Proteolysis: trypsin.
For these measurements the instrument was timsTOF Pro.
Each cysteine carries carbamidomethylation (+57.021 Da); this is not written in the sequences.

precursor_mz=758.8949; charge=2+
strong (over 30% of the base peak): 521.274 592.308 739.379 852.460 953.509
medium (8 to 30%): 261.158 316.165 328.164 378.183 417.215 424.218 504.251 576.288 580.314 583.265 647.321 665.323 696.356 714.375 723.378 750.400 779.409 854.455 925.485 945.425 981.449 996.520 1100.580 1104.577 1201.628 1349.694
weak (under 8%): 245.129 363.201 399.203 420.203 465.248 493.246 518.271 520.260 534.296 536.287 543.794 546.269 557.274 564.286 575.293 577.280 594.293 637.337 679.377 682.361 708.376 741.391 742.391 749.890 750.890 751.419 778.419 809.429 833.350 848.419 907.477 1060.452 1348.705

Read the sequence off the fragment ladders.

Neutral mass 1515.775 Da (precursor m/z 758.8949, 2+).

y series, read from the C-terminus, beginning at water plus a proton (19.018):
y2 261.158: +242.140 = possibly E + L/I, or K + N (order not shown)
y3 424.218: +163.060 = Y
y4 521.274: +97.056 = P
y5 592.308: +71.034 = A
y6 739.379: +147.071 = F
y7 852.460: +113.081 = L/I
y8 953.509: +101.049 = T
y9 1100.580: +147.071 = F
y10 1201.628: +101.048 = T
y11 1348.705: +147.077 = F
From the last y ion to the intact peptide (MH+): 168.08 = possibly A + P (order not shown)

b ladder from the N-terminus, baseline proton = 1.007:
b(n) 316.165: +315.158 = an unassigned stretch
b(n) 417.215: +101.050 = T
b(n) 564.286: +147.071 = F
b(n) 665.323: +101.037 = T
b(n) 778.419: +113.096 = L/I
b(n) 925.485: +147.066 = F
b(n) 996.520: +71.035 = A

Together the steps give [gap 168.08]FTFTLFAPY[gap 242.140], with each open stretch written as its mass. Read L as L or I.

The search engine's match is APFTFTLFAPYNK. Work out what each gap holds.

The gap of 168.08 is AP, calculated 168.090.
The gap of 242.140 is NK, calculated 242.138.
Calculated mass 1515.776 Da; observed 1515.775 Da.

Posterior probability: 99%
Labelled peaks: 245.129 int. PF, 261.158 y2, 316.165 b3, 399.203 b4-H2O, 417.215 b4, 424.218 y3, 493.246 int. PFTF, 504.251 y4-NH3, 521.274 y4, 536.287 a5, 546.269 b5-H2O, 564.286 b5, 575.293 y5-NH3, 592.308 y5, 594.293 int. PFTFT, 637.337 a6, 647.321 b6-H2O, 665.323 b6, 714.375 y12-H2O++, 723.378 y12++, 739.379 y6, 749.890 parent-H2O++, 778.419 b7, 852.460 y7, 907.477 b8-H2O, 925.485 b8, 953.509 y8, 996.520 b9, 1100.580 y9, 1201.628 y10, 1348.705 y11
Likely co-fragmented peptide: YGYVHVFDIESGTLIYMNR, charge 3, m/z 759.70; its peaks: 420.203 y3, 583.265 y4, 696.356 y5, 981.449 b8